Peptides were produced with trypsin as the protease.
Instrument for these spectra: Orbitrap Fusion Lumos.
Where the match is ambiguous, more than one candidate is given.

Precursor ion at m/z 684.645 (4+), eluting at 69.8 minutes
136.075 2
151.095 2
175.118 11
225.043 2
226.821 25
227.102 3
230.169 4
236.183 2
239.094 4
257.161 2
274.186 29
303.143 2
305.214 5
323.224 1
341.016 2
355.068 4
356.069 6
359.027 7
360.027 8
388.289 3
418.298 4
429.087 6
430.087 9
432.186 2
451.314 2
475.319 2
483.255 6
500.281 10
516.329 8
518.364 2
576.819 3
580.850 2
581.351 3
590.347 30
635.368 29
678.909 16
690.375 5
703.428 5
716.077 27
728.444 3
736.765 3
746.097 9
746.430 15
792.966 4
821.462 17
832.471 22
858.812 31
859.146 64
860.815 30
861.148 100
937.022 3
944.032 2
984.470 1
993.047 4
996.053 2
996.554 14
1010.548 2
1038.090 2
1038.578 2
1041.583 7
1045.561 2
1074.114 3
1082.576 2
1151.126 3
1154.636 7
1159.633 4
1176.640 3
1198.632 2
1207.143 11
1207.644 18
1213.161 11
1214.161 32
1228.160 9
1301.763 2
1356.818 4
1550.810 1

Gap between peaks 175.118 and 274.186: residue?
The difference is 99.068, which corresponds to valine (V), residue mass 99.068.

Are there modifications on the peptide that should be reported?
Yes, the peptide carries a TMTpro tag on the N-terminus and a TMTpro tag on K14.

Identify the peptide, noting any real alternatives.
(tmtpro)-LGDIEYREVPVEVK(tmtpro)PEVR - high

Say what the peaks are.
175.118 y1; 274.186 y2; 500.281 y4; 516.329 y6(2+); 580.850 y7(2+); 1356.818 y9; 678.909 y9(2+); 728.444 y10(2+); 792.966 y11(2+); 635.368 y13(3+); 716.077 y15(3+); 1159.633 y17(2+); 418.298 b1; 475.319 b2; 590.347 b3; 703.428 b4; 832.471 b5; 690.375 b9(2+); 746.097 b14(3+); 821.462 b16(3+); 257.161 y2-17; 483.255 y4-17; 944.032 y13-17(2+); 1151.126 y17-17(2+); 136.075 Y immonium; 305.214 tag ion; 746.430 b14(3+) 13C

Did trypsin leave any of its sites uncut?
1 missed: after R7.

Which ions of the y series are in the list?
y1, y2, y4, y6, y7, y9, y10, y11, y13, y15 and y17.